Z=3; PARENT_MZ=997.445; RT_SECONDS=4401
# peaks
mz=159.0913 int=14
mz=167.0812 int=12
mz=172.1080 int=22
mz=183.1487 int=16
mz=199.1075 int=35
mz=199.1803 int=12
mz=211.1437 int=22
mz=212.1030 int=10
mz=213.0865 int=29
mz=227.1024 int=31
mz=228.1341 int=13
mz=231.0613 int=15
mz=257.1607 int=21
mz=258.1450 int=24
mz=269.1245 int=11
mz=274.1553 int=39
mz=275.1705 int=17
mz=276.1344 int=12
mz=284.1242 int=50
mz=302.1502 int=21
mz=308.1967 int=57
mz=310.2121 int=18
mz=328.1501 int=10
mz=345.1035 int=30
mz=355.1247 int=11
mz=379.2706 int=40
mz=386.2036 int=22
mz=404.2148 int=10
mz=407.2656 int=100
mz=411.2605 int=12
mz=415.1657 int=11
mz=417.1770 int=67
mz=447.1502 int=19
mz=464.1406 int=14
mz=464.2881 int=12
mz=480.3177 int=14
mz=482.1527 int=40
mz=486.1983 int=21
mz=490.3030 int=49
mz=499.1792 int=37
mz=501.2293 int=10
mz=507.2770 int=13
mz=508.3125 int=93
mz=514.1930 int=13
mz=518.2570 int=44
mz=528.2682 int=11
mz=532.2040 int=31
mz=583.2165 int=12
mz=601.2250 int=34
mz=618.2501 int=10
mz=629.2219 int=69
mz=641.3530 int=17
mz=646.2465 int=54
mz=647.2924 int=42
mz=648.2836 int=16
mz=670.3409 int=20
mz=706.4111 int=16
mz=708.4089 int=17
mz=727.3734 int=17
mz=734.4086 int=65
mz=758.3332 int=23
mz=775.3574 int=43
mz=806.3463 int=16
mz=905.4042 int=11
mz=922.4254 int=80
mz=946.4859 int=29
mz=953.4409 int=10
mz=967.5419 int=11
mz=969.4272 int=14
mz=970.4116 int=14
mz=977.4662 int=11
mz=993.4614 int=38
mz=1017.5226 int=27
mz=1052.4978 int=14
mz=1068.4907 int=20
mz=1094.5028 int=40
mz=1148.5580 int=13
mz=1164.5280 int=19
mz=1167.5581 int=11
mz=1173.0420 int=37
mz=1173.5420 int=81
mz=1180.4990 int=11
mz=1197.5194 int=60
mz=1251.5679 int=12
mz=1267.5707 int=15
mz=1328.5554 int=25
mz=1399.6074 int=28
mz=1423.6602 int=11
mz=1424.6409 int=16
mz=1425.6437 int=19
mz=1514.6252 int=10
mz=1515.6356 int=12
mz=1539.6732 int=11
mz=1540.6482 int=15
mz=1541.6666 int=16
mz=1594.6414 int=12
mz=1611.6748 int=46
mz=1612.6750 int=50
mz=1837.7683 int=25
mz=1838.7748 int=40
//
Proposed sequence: DDNPGFPPLVTPEPDAMCTAFQENEQK 99%
Mods: none
Calculated monoisotopic mass: 2989.3110 Da
Explained intensity: 60%
Bond coverage: 20 of 26
Species: Zalophus californianus
Precursor neutral mass: 2989.313 Da
Interpreted peaks:
y2 275.17
y3 404.21
y4 518.26
y5 647.29
y6 775.36
y7 922.43
y8 993.46
y9 1094.50
y10 1197.52
y11 1328.56
y12 1399.61
y13 1514.63
y14 1611.67
y14++ 806.35
y16 1837.77
y21++ 1173.04
b2 231.06
b3 345.10
b5 499.18
b6 646.25
b9 953.44
b10 1052.50
y2-H2O 257.16
y2-NH3 258.15
y3-H2O 386.20
y4-NH3 501.23
y6-NH3 758.33
y7-NH3 905.40
y10-NH3 1180.50
y14-NH3 1594.64
y21-NH3++ 1164.53
b5-NH3 482.15
b6-NH3 629.22
a6 618.25
NPG internal 269.12
PDA internal 284.12
PGF internal 302.15
PPL internal 308.20
PLV internal 310.21
TPE internal 328.15
PPLV internal 407.27
PLVT internal 411.26
PDAM internal 415.17
PPLVT internal 508.31
y21++ M+1 1173.54
y13 M+1 1515.64
y14 M+1 1612.68
y16 M+1 1838.77

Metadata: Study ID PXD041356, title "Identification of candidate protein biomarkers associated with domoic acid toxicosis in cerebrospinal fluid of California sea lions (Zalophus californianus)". Material from Zalophus californianus was analysed. Sample conditions: material: cerebrospinal fluid; setting: stranded animals in rehabilitation, collected post-mortem. The digesting enzyme was trypsin. Instrument for these spectra: Orbitrap Fusion Lumos.